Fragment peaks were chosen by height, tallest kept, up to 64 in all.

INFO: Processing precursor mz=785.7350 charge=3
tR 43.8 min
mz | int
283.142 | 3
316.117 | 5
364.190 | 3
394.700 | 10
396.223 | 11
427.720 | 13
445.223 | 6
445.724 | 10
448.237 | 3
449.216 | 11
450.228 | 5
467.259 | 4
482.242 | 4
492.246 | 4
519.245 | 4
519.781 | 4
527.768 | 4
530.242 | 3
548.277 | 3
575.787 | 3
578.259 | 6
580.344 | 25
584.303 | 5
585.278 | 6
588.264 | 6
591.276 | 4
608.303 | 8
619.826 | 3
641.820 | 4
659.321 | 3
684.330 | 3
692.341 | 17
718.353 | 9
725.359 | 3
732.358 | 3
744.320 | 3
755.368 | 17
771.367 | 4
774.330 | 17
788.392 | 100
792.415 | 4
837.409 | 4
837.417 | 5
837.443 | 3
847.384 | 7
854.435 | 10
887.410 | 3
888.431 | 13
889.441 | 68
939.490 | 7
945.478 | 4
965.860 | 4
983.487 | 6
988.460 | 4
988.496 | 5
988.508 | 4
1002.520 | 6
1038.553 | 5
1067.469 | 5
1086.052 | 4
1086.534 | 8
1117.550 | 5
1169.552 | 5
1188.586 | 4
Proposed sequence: ALPANLPDFVEADITPLEMGNK 0.99
Formula: C105H167N25O34S; Calculated mass: 2354.1828 Da; Mass error: +0.2 ppm; Cleavages seen: 12 of 21; Source protein: Large ribosomal subunit protein bL25 (rplY, A0A444W231); Protein positions: 132-153
Fragment annotation: 394.700: y7++ | 396.223: int. LPAN | 445.223: y8++ | 449.216: y4+ | 450.228: b5-NH3+ | 467.259: b5+ | 578.259: y5+ | 580.344: b6+ | 588.264: int. PDFVE | 608.303: int. PANLPD | 659.321: y12++ | 771.367: y7-NH3+ | 788.392: y7+ | 792.415: b8+ | 888.431: y16++ | 889.441: y8+ | 939.490: b9+ | 1002.520: y9+ | 1038.553: b10+ | 1117.550: y10+ | 1188.586: y11+

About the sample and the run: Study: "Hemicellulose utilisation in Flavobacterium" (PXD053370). Source organism: Flavobacterium sp. F52. Experimental condition: strain: DSM2064 (UW101); material: whole cells; medium: minimal A medium with xyloglucan. Peptides were produced with trypsin as the protease. Note that the instrument was Orbitrap Fusion.